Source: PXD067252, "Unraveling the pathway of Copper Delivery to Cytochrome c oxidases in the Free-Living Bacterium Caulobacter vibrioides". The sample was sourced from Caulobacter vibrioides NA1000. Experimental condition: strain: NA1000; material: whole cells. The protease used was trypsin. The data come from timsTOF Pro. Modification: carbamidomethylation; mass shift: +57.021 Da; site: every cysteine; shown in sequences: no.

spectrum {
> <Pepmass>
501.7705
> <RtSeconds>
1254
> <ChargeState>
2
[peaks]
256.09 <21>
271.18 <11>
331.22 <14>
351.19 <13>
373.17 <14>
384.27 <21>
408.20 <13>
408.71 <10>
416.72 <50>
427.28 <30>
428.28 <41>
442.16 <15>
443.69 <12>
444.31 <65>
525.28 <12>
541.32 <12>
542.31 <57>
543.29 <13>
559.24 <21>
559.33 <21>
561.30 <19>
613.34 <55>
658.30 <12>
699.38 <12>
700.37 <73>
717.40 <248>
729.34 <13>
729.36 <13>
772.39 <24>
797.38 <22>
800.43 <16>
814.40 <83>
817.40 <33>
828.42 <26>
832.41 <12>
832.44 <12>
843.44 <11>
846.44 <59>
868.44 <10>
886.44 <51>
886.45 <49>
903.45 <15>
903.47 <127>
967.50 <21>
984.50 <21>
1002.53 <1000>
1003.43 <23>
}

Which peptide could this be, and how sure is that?
VADSADLRR
ID confidence: confident, 99%

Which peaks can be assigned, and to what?
331.22 (y2) | 444.31 (y3) | 559.33 (y4) | 717.40 (y6) | 832.44 (y7) | 416.72 (y7(2+)) | 903.47 (y8) | 373.17 (b4) | 559.24 (b6) | 828.42 (b8) | 427.28 (y3-NH3) | 541.32 (y4-H2O) | 542.31 (y4-NH3) | 613.34 (y5-NH3) | 700.37 (y6-NH3) | 408.20 (y7-NH3(2+)) | 886.44 (y8-NH3) | 800.43 (a8) | 1002.53 (precursor)

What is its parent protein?
ATP synthase subunit delta (atpH, B8H5I3), residues 42 to 50.

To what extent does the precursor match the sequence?
Error in ppm: +1.0 (calculated m/z 501.7700).